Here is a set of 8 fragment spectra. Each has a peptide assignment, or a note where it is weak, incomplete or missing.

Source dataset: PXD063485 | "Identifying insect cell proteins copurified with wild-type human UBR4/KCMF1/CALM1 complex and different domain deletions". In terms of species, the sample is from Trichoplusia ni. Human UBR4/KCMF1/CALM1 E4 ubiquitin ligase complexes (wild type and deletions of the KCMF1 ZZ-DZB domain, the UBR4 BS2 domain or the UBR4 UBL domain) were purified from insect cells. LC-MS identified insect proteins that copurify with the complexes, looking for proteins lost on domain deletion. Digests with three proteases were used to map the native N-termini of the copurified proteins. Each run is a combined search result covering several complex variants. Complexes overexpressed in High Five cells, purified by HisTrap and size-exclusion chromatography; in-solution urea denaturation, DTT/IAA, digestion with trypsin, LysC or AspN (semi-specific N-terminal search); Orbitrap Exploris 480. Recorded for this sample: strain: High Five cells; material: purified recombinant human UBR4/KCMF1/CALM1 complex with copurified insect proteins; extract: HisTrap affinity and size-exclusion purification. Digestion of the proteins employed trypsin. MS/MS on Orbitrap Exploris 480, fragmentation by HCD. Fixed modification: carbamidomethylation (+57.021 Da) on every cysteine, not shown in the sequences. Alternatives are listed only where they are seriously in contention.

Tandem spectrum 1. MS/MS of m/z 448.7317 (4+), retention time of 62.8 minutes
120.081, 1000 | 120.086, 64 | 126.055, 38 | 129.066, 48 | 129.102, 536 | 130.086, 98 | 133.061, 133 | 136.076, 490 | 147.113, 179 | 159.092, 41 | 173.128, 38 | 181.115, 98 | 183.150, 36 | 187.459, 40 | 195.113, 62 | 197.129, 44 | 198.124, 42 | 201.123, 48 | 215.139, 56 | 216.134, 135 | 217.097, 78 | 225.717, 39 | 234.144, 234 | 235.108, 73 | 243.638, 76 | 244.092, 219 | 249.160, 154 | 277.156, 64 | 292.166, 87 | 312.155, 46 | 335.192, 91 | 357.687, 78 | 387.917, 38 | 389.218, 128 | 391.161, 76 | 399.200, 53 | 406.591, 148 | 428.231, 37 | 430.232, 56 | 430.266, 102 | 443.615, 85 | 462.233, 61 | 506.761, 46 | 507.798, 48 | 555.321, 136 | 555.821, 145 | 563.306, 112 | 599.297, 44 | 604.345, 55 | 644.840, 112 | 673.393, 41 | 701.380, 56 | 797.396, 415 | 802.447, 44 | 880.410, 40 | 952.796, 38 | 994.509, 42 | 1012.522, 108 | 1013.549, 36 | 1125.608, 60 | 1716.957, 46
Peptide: FDQIYLSKPTHWEK (0.99)
Molecular formula: C85H122N20O23 | Calculated mass: 1790.8992 Da | Protein match: DNA-directed RNA polymerase subunit beta (LOC113493260, A0A7E5VF91) | Residues: 88-101 | Species: Trichoplusia ni
Peak labels:
120.081	imm. F
129.102	y1-H2O
130.086	y1-NH3
136.076	imm. Y
147.113	y1
159.092	imm. W
173.128	LS-CO internal
198.124	SK-H2O internal
201.123	LS internal
216.134	SK internal
235.108	a2
244.092	DQ internal
249.160	IY-CO internal
277.156	IY internal
391.161	b3
399.200	y6++
430.232	y10+++
462.233	y3
506.761	y8++
563.306	y9++
599.297	y4
644.840	y10++
701.380	y11++
797.396	y6
994.509	y8-H2O
1012.522	y8
1125.608	y9

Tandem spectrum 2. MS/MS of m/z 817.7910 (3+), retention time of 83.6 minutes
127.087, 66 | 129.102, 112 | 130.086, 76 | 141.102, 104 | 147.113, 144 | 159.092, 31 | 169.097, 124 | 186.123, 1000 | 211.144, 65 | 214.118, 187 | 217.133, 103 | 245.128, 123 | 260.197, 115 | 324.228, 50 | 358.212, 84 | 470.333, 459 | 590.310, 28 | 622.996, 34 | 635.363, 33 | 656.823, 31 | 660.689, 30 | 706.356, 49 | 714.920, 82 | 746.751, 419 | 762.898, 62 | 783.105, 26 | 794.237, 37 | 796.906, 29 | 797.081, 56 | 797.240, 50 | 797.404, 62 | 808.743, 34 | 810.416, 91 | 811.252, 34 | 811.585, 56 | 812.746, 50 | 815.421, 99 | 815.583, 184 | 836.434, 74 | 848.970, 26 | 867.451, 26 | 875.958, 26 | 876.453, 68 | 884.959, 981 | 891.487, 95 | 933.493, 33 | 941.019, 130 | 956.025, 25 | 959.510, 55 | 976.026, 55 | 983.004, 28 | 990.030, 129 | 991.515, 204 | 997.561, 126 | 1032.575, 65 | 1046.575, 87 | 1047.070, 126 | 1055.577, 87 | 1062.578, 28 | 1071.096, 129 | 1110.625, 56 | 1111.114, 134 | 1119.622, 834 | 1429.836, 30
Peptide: NVPFLVTHDGRTIRYPDPLIK (0.90)
Molecular formula: C113H179N31O30 | Calculated mass: 2450.3434 Da | Protein match: 40S ribosomal protein S4 (LOC113495374, A0A7E5VNH5) | Residues: 135-155 | Species: Trichoplusia ni
Peak labels:
129.102	y1-H2O
130.086	y1-NH3
147.113	y1
186.123	a2
211.144	PL internal
214.118	b2
217.133	PF-CO internal
245.128	PF internal
260.197	y2
324.228	PLI internal
358.212	PFL internal
470.333	y4
714.920	y12++
746.751	y19+++
891.487	y15++
941.019	y16++
983.004	b17-NH3++
991.515	b17++
997.561	y17++
1062.578	y18-NH3++
1071.096	y18++
1110.625	y19-H2O++
1111.114	y19-NH3++
1119.622	y19++

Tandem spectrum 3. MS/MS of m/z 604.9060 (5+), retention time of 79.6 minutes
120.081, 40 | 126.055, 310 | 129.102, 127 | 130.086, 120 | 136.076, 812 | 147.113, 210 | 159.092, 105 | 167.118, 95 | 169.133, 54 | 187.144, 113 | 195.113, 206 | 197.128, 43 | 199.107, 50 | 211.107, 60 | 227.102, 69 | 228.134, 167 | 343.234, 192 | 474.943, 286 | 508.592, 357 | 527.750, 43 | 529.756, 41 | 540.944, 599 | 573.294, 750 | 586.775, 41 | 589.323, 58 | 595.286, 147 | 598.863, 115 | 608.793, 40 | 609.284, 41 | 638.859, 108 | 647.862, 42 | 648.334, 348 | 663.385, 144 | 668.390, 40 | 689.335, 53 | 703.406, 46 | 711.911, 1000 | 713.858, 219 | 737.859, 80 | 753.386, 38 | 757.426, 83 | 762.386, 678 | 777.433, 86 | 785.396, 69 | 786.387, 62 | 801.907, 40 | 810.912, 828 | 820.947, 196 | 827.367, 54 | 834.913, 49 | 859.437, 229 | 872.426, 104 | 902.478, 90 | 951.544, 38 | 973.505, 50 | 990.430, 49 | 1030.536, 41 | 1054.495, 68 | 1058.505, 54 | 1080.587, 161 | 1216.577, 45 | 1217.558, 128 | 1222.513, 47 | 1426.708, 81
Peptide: VQEFEHINGYYSMPEMIRKPVEPVK (0.90)
Molecular formula: C137H210N34O39S2 | Calculated mass: 3019.4936 Da | Protein match: Chromodomain-helicase-DNA-binding protein Mi-2 homolog isoform X1 (LOC113504594, A0A7E5WPT3) | Residues: 1512-1536 | Species: Trichoplusia ni
Peak labels:
120.081	imm. F
129.102	y1-H2O
130.086	y1-NH3
136.076	imm. Y
147.113	y1
211.107	b2-NH3
228.134	b2
343.234	y3
474.943	y12+++
527.750	b9++
598.863	y10++
609.284	b10++
663.385	y11++
711.911	y12++
777.433	y13++
820.947	y14++
902.478	y15++
1054.495	b9
1216.577	b20-H2O++
1217.558	b10

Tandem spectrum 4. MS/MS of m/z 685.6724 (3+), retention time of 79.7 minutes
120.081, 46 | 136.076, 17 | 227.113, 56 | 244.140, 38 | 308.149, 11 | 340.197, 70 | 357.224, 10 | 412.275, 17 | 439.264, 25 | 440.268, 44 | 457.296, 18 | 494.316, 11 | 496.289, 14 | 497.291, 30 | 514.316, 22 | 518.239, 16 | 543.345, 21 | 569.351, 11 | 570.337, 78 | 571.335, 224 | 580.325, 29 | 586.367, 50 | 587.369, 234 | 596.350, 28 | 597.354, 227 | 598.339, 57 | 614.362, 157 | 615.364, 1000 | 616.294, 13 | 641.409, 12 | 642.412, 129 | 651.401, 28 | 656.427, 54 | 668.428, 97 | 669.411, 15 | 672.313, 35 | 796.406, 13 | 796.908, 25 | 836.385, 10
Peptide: FGMQPSRGVLFYGPPGCGK (0.60)
Peak labels:
120.081	imm. F
136.076	imm. Y
308.149	y6++
518.239	y5
672.313	y7
796.406	y15++
796.908	y15++ isotope

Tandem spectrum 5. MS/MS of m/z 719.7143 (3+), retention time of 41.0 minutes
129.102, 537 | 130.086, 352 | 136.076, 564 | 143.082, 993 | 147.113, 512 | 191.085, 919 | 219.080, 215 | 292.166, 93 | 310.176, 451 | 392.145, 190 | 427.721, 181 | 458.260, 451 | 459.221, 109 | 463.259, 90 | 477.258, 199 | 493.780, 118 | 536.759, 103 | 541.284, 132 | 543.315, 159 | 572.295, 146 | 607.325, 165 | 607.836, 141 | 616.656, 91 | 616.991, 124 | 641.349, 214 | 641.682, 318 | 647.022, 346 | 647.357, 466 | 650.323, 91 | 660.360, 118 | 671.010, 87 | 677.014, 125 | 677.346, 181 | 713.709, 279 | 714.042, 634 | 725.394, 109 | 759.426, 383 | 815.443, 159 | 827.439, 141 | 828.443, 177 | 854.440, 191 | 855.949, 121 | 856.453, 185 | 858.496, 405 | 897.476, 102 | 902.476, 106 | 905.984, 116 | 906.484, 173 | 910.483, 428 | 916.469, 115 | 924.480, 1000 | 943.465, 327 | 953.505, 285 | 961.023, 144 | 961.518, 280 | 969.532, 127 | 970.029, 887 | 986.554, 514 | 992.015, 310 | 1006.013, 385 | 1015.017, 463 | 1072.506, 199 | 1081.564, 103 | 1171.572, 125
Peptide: SMPIRKDDEVQVVRGHYK (0.99)
Molecular formula: C93H153N29O28S | Calculated mass: 2156.1161 Da | Protein match: 60S ribosomal protein L26 (LOC113505833, A0A7E5WUF4) | Residues: 46-63 | Species: Trichoplusia ni
Peak labels:
129.102	y1-H2O
130.086	y1-NH3
136.076	imm. Y
147.113	y1
191.085	a2
219.080	b2
292.166	y2-H2O
310.176	y2
493.780	y8++
536.759	b9++
543.315	y9++
607.836	y10++
647.022	y16+++
647.357	y16+++ isotope
650.323	b11++
660.360	y5
713.709	p-H2O+++
714.042	p-NH3+++
725.394	PIRKDD internal
759.426	y6
827.439	b14++
828.443	b7
855.949	b15++
856.453	y14-NH3++
858.496	y7
924.480	b16++
943.465	b8
961.023	y16-H2O++
961.518	y16-NH3++
969.532	y8-NH3
970.029	y16++
986.554	y8
1006.013	b17++
1072.506	b9
1171.572	b10

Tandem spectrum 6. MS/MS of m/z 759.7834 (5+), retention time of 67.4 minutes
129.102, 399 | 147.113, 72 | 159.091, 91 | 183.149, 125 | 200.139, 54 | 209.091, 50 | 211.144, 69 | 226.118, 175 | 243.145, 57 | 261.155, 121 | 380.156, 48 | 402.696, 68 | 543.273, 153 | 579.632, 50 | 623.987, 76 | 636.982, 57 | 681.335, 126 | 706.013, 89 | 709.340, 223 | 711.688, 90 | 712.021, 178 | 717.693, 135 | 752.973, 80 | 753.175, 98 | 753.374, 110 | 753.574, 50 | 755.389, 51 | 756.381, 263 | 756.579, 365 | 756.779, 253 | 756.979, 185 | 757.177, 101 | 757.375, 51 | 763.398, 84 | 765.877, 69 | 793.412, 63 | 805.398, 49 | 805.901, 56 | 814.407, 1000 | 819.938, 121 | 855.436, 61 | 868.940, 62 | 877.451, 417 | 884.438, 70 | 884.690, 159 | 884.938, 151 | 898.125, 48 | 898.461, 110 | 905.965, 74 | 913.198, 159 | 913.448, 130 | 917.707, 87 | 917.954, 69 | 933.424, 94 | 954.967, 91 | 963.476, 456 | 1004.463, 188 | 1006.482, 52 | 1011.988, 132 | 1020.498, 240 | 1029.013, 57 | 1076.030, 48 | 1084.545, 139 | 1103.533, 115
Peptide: QVLTRAHEREFGTIDGDNKPIWQVAEEREENK (0.99)
Molecular formula: C163H256N50O55 | Calculated mass: 3793.8772 Da | Protein match: Kinesin light chain (LOC113503845, A0A7E5WLX2) | Residues: 408-439 | Species: Trichoplusia ni
Peak labels:
129.102	y1-H2O
147.113	y1
159.091	imm. W
183.149	PI-CO internal
200.139	a2
211.144	PI internal
243.145	y2-H2O
261.155	y2
402.696	y6++
543.273	y13+++
623.987	y15+++
681.335	y17+++
709.340	y11++
756.381	p-NH3^5
756.579	p-NH3^5 isotope
756.779	p-NH3^5 2nd isotope
756.979	p-NH3^5 3rd isotope
757.375	y19+++
763.398	b13++
765.877	y12++
793.412	b21+++
805.398	y13-H2O++
805.901	y13-NH3++
814.407	y13++
819.938	b14++
855.436	b22+++
868.940	b15-NH3++
877.451	b15++
898.125	b23+++
898.461	b23+++ isotope
905.965	b16++
933.424	y7
954.967	b17-NH3++
963.476	b17++
1004.463	y8
1011.988	b18-NH3++
1020.498	b18++
1076.030	b19-NH3++
1084.545	b19++
1103.533	y9

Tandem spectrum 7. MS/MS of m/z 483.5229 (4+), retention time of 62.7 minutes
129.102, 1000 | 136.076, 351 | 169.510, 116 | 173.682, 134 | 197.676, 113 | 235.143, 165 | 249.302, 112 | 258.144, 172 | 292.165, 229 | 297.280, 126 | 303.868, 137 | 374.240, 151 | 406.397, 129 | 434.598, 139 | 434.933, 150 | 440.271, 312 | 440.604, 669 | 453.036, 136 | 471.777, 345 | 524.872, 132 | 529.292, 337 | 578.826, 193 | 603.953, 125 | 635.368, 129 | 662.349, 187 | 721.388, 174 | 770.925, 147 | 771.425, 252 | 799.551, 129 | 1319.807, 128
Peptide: VYKVGDIVDIRGNGAVQK (0.90)
Molecular formula: C85H143N25O26 | Calculated mass: 1930.0636 Da | Protein match: Large ribosomal subunit protein eL21 (LOC113508567, A0A7E5X4C0) | Residues: 33-50 | Species: Trichoplusia ni
Peak labels:
129.102	y1-H2O
136.076	imm. Y
235.143	a2
258.144	y2-NH3
374.240	y3
471.777	y9++
529.292	y10++
578.826	y11++
635.368	y12++
662.349	b6
721.388	y14++
770.925	y15++
771.425	y15++ isotope

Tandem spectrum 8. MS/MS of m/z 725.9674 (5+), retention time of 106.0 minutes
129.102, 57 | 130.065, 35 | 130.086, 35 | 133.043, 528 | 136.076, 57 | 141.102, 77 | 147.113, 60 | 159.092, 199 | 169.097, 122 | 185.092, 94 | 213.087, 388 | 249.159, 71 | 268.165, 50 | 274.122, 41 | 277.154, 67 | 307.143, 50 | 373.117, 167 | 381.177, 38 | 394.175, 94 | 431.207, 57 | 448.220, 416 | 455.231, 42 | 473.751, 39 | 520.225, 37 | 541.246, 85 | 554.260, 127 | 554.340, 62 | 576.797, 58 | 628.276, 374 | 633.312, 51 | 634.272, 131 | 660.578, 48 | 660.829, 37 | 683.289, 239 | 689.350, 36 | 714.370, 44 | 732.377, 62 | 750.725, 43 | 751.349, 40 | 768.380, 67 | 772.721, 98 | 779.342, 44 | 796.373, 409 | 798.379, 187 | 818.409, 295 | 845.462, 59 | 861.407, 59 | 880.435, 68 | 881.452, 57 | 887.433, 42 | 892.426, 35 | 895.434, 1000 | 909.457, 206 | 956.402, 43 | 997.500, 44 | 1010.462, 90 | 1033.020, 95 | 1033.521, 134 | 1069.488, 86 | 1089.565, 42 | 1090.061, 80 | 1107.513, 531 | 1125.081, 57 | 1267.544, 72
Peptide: VQRAVCM(+15.99)LSNTTAIAEAWARLDHKFDLMYAK (0.90)
Molecular formula: C159H253N45O46S3 | Calculated mass: 3624.8003 Da
Peak labels:
129.102	y1-H2O
130.086	y1-NH3
133.043	imm. C(cam)
136.076	imm. Y
147.113	y1
159.092	imm. W
431.207	b7++
554.340	b5
576.797	y9++
714.370	b6
861.407	b7
887.433	y7
997.500	y16++
1033.020	y17++
1033.521	y17++ isotope
1089.565	y18++
1090.061	y18++ isotope
1125.081	y19++